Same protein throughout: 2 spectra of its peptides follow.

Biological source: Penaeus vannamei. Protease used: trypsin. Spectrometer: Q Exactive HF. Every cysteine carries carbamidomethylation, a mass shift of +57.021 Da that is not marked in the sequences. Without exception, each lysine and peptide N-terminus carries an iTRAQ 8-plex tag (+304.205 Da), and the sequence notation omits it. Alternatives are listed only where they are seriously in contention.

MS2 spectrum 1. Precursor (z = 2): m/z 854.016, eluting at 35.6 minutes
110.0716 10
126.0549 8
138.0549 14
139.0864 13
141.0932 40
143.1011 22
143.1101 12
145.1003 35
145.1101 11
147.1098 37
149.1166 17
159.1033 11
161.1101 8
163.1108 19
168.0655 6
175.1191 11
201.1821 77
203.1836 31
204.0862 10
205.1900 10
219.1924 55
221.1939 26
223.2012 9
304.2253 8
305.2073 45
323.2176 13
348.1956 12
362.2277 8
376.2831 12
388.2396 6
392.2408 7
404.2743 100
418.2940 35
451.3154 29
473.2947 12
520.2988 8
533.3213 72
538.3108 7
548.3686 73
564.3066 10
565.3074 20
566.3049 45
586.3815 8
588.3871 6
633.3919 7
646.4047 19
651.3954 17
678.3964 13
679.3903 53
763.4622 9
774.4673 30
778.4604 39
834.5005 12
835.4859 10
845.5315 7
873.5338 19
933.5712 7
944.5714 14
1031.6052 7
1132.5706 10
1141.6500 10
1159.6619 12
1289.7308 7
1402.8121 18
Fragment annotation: 451.3154: y1, 548.3686: y2, 763.4622: y4, 834.5005: y5, 933.5712: y6, 1289.7308: y9, 418.2940: b1, 533.3213: b2, 646.4047: b3, 774.4673: b4, 873.5338: b5, 944.5714: b6, 1031.6052: b7, 1159.6619: b8, 1141.6500: b8-H2O
Possible identities:
1) LDIQVASQPK 99%

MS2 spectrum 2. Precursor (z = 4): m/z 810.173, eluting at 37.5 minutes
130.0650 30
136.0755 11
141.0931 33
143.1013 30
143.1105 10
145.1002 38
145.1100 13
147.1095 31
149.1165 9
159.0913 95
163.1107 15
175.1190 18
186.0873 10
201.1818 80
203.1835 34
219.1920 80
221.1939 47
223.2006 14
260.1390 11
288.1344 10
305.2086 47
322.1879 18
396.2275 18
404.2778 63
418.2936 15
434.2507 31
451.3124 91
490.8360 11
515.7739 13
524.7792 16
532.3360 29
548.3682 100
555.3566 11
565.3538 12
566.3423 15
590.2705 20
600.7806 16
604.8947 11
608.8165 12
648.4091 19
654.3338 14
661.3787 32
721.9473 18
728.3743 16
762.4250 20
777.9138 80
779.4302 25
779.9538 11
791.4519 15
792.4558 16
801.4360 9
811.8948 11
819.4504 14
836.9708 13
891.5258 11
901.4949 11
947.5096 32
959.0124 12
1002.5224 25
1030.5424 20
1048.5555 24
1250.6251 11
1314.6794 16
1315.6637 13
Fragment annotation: 451.3124: y1, 548.3682: y2, 490.8360: y3++, 555.3566: y4++, 604.8947: y5++, 648.4091: y6++, 721.9473: y7++, 836.9708: y9++, 901.4949: y10++, 959.0124: y11++, 1002.5224: y12++, 404.2778: b1, 532.3360: b2, 661.3787: b3, 762.4250: b4, 819.4504: b5, 947.5096: b6, 1048.5555: b7, 801.4360: b5-H2O, 1030.5424: b7-H2O, 791.4519: a5, 159.0913: imm(W)
Possible identities:
1) VQETGQTWSDEDDFSVEKPK 99%

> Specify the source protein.
Putative hemocyte protein-glutamine gamma-glutamyltransferase (C7M84_020447, A0A3R7PCW4).

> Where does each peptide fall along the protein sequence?
VQETGQTWSDEDDFSVEKPK (670-689), LDIQVASQPK (690-699).

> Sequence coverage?
Coverage = 30/749 residues = 4%.